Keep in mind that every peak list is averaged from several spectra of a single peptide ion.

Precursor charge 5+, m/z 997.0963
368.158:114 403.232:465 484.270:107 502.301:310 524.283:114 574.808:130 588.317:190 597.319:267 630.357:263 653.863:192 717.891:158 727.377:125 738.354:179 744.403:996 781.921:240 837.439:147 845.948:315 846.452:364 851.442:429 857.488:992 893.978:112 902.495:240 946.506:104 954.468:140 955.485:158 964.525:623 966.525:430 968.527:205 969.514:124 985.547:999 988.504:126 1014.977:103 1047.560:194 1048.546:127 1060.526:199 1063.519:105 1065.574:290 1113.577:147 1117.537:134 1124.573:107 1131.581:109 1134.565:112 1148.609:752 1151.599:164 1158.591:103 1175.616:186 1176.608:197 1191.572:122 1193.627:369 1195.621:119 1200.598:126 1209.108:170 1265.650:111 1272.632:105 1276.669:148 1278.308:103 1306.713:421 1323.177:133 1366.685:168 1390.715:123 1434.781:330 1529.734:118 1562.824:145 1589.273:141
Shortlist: {"ISNAHSQLLTQLQQQLSDN(deam)Q(deam)SDIDSLRGQIQENQYQLNQVVER": "60%", "ISNAHSQLLTQLQQQ(deam)LSDN(deam)QSDIDSLRGQIQENQYQLNQVVER": "35%"}
The doubt is over which residue is modified.
Organism: Escherichia coli
What each peak is for the first candidate:
y3: 403.232
y4: 502.301
b10-H2O^2: 524.283
y9^2: 574.808
b11-H2O^2: 588.317
b11^2: 597.319
y5: 630.357
b12^2: 653.863
b13^2: 717.891
y6-NH3: 727.377
b7: 738.354
y6: 744.403
b14^2: 781.921
b15-NH3^2: 837.439
b15^2: 845.948
b15^2 M+1: 846.452
b8: 851.442
y7: 857.488
b16-NH3^2: 893.978
b16^2: 902.495
b9-H2O: 946.506
y24^3: 954.468
b9: 964.525
y8-NH3: 968.527
y8: 985.547
b10-H2O: 1047.560
b10-NH3: 1048.546
b10: 1065.574
y9-NH3: 1131.581
y9: 1148.609
y19^2: 1151.599
b11-H2O: 1175.616
b11-NH3: 1176.608
b11: 1193.627
y20-NH3^2: 1200.598
y20^2: 1209.108
y21^2: 1265.650
y10: 1276.669
b12: 1306.713
y22^2: 1323.177
y23^2: 1366.685
y11: 1390.715
b13: 1434.781
b14: 1562.824

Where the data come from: Biological source: Escherichia coli. Which fragmentation method? HCD.